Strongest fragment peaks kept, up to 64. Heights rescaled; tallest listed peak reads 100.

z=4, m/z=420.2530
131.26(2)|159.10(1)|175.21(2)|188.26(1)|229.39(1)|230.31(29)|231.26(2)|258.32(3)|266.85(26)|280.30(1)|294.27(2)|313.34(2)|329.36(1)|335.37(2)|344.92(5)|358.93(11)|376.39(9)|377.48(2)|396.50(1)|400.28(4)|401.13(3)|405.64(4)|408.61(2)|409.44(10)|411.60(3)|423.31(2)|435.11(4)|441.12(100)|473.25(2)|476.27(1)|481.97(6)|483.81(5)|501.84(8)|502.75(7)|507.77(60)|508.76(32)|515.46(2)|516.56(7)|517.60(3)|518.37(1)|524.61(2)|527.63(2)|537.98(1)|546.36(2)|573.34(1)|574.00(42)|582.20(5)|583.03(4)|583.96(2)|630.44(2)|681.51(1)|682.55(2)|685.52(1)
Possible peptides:
- [TMT6plex]-K[TMT6plex]EEWDRK[TMT6plex] [98%]
PTMs: a TMT 6/10/11-plex tag on the N-terminus, a TMT 6/10/11-plex tag on K1 and a TMT 6/10/11-plex tag on K7
Chemical formula: C67[13C]12H127N16[15N]3O20
Theoretical neutral mass: 1676.9818 Da
Mass error: +0.6 ppm
Bonds covered: 5 of 6
Measured neutral mass: 1676.983 Da
Peak annotations:
y2^2	266.85
b2^2	358.93
y1	376.39
y1 isotope	377.48
y5^2	481.97
b4-H2O^2 or b4-NH3^2	507.77
b4^2	516.56
y6^2	546.36
b5^2	574.00

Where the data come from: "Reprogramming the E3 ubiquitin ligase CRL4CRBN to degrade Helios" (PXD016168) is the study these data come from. The sample is from Homo sapiens. Recorded for this sample: run type: fraction series; strain: Jurkat; material: cells; health: T-cell acute lymphoblastic leukemia cell line; time: 4 hours; tmt channels: vehicle (DMSO) x3, ALV1 1 µM, ALV2 1 µM; fraction: 24. Protease used: trypsin. For these measurements the instrument was Orbitrap Fusion Lumos and fragmentation was done by CID. Fragment masses are of low resolution, good to about 0.5 m/z.